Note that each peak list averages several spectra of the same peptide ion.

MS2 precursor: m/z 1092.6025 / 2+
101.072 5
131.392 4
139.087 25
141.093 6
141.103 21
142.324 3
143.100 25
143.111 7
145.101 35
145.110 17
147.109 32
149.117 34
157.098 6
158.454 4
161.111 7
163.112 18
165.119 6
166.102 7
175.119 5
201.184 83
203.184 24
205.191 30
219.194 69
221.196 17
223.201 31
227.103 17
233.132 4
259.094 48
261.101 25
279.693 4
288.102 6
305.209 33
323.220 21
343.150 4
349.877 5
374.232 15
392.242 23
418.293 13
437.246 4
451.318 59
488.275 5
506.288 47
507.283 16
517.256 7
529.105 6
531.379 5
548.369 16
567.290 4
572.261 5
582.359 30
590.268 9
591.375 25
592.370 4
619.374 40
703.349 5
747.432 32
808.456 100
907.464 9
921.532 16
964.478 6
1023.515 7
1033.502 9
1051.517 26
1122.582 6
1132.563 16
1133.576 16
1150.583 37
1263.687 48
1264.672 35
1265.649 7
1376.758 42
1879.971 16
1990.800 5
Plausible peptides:
#1 (+304.21)-SNIQC(+57.02)GSVLLPEMK(+304.21)	0.99
Mods: an iTRAQ 8-plex tag on the N-terminus, carbamidomethylation on C5 and an iTRAQ 8-plex tag on K14 | Molecular formula: C80[13C]14H162N24[15N]2O28S2 | Theoretical neutral mass: 2183.1904 Da | Explained intensity: 43% | Backbone bonds with an ion: 12 of 13 | From protein: Metalloprotease PmbA (pmbA, P0AFK0) | Protein positions: 433-446
Peak annotations: imm. Q 101.072, int. PE 227.103, intact tag 305.209, b1 392.242, y1 451.318, b2-18 488.275, b2 506.288, b2 13C 507.283, y2 582.359, a3 591.375, a3 13C 592.370, b3 619.374, b4 747.432, y4 808.456, b5 907.464, y5 921.532, b6 964.478, a7 1023.515, b7-18 1033.502, b7 1051.517, a8 1122.582, b8-18 1132.563, b8-18 13C 1133.576, b8 1150.583, b10 1376.758

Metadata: The sample originates from Escherichia coli. Precursor fragmentation: HCD.